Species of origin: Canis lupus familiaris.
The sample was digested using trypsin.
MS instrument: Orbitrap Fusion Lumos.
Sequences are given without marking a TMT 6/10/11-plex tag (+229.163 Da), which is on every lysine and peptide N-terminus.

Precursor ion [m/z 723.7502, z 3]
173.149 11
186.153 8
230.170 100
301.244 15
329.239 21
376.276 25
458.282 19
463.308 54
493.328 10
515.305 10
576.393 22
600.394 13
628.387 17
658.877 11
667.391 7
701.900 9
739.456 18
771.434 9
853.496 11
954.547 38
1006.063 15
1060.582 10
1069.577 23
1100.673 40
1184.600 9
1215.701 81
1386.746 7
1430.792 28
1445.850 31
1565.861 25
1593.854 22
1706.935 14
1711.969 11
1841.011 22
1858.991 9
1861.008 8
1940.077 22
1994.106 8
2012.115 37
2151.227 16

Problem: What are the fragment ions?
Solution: 376.28 = y1 +K | 463.31 = y2 +S | 576.39 = y3 +I | 739.46 = y4 +Y | 853.50 = y5 +N | 954.55 = y6 +T | 1069.58 = y7 +D | 1184.60 = y8 +D | 771.43 = y9++ +K | 1711.97 = y11 +GI | 1841.01 = y12 +E | 329.24 = b1 +V | 458.28 = b2 +E | 515.31 = b3 +G | 628.39 = b4 +I | 493.33 = b5++ +K | 1100.67 = b6 +D | 1215.70 = b7 +D | 658.88 = b8++ +T | 1430.79 = b9 +N | 1593.85 = b10 +Y | 1706.94 = b11 +I | 301.24 = a1 | 600.39 = a4 | 1565.86 = a10 | 230.17 = cleaved tag

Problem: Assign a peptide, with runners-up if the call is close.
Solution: VEGIKDDTNYISK
Match probability: 99%